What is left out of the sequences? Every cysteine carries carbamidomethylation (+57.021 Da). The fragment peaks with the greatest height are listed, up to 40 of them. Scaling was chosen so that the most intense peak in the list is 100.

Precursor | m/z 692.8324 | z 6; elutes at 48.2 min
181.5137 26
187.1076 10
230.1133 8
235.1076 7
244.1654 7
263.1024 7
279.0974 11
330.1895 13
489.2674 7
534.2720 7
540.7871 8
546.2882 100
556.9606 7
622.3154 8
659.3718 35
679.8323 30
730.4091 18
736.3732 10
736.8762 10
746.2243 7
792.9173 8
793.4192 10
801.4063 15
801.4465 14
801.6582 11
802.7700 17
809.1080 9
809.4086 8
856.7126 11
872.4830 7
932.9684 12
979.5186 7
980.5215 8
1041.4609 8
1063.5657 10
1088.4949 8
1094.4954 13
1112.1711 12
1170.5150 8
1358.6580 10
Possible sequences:
- VSSAIHGLDVTYDLLTQEQYDDYMAHDQAAAALGSTGPK	probable, 90%
PTMs: none; Calculated monoisotopic mass: 4150.9430 Da; Share of listed intensity explained: 66%; Backbone bonds with an ion: 15 of 38; Source protein: Deleted in lung and esophageal cancer protein 1 Ig-like domain-containing protein (CHLRE_06g296850v5, A0A2K3DQM4); Position in protein: 1221-1259; Neutral mass: 4150.951 Da; Order not fixed by the main ion series: V1-S2, S3-V10, T16-Q19, Y20-A29, S35-G37, P38-K39
Matched peaks:
- y6, 546.2882
- y7, 659.3718
- b13²⁺, 679.8323
- y8, 730.4091
- y9, 801.4465
- y7²⁺, 330.1895
- y24³⁺, 856.7126
- int YD, 279.0974
- b14²⁺ iso1, 736.8762
- b13, 1358.6580
- b14²⁺, 736.3732
- b15²⁺ iso1, 793.4192
- b2, 187.1076
- y20²⁺, 1041.4609
- b12²⁺, 622.3154
- b10 iso1, 980.5215
- b15²⁺, 792.9173
- b11²⁺, 540.7871
- int TQ, 230.1133
- b10, 979.5186
- y10, 872.4830
- y2, 244.1654
- y5, 489.2674

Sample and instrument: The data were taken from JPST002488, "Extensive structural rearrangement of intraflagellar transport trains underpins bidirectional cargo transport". The origin of the sample is Chlamydomonas reinhardtii. The sample: strain: CC-4422 (dhc1b-3, mt+); genotype: dhc1b-3 temperature-sensitive dynein-2 heavy chain mutant; material: cilia; treatment: 34 °C for 10 hours, in situ DSSO cross-linking; medium: Tris-acetate-phosphate (TAP); extract: DSSO cross-linked peptides, size exclusion chromatography fraction; fraction: SEC B2. Protein cleavage by trypsin. These spectra were measured on Orbitrap Eclipse.